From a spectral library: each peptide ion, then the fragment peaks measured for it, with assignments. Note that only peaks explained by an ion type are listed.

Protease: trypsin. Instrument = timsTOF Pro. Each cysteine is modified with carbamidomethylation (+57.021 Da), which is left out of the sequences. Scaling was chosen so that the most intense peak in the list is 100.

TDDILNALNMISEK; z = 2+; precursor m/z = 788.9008
276.152=2 y2|332.107=49 b3|344.145=2 internal DDI|363.186=23 y3|417.196=25 a4|445.191=42 b4
457.228=7 internal DDIL|476.271=10 y4|530.281=10 a5|540.268=7 b5-18|558.276=11 b5|558.291=3 y10-17^2+
607.310=10 y5|655.290=4 b6-17|672.321=10 b6|704.332=4 y6-17|721.353=37 y6|726.329=15 b7-17
743.356=17 b7|834.436=51 y7|905.472=44 y8|1002.490=7 y9-17|1019.517=100 y9|1101.526=4 b10
1132.600=58 y10|1245.680=3 y11|1576.794=17 prec
P(correct): 99%

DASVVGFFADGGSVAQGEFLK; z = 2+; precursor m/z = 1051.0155
274.100=20 b3|355.153=15 b4-18|373.172=55 b4|407.260=64 y3|454.234=16 b5-18|472.237=48 b5
529.259=59 b6|593.325=67 y5|658.320=56 b7-18|676.324=100 b7|721.384=63 y6|792.425=82 y7
805.385=57 b8-18|855.931=24 y17-18^2+|864.934=15 y17^2+|891.487=23 y8|914.462=29 y18^2+|978.525=19 y9
1042.503=18 prec-17^2+|1092.565=30 y11|1207.586=65 y12|1278.625=32 y13|1425.677=21 y14|1629.799=27 y16
P(correct): 99%